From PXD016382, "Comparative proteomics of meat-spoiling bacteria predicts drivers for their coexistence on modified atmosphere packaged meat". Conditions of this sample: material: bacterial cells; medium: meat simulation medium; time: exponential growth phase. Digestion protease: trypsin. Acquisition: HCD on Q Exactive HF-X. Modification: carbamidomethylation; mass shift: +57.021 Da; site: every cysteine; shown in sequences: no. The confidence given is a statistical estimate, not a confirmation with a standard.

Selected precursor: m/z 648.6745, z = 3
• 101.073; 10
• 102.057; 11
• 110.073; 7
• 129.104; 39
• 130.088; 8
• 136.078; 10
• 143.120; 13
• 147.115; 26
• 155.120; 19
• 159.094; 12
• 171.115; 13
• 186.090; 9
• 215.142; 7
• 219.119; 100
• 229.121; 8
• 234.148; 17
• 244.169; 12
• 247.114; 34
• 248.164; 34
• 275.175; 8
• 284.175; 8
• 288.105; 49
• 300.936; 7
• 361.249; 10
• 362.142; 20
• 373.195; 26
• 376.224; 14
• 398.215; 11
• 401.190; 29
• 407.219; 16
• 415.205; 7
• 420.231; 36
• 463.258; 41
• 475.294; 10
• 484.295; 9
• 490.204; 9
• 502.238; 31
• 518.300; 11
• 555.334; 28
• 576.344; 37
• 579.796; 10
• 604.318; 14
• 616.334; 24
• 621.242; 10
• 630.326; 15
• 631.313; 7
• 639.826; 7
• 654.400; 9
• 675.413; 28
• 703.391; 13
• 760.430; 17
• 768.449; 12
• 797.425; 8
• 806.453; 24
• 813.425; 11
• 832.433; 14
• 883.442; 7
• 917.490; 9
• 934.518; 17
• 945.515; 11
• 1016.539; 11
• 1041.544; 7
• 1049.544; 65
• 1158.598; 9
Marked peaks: 129.104 y1-H2O, 555.334 y5, 147.115 y1, 832.433 b7, 604.318 b5, 703.391 b6, 768.449 y7, 102.057 immonium E, 101.073 immonium Q, 484.295 y4, 654.400 y6, 284.175 y2, 130.088 y1-NH3, 110.073 immonium H, 1041.544 y10
Match: KFEQAVEAGSENVASLHK
Match probability: 90%
PTMs: none; Monoisotopic mass: 1942.9749 Da; Matched intensity: 18%; Bonds covered: 10 of 17; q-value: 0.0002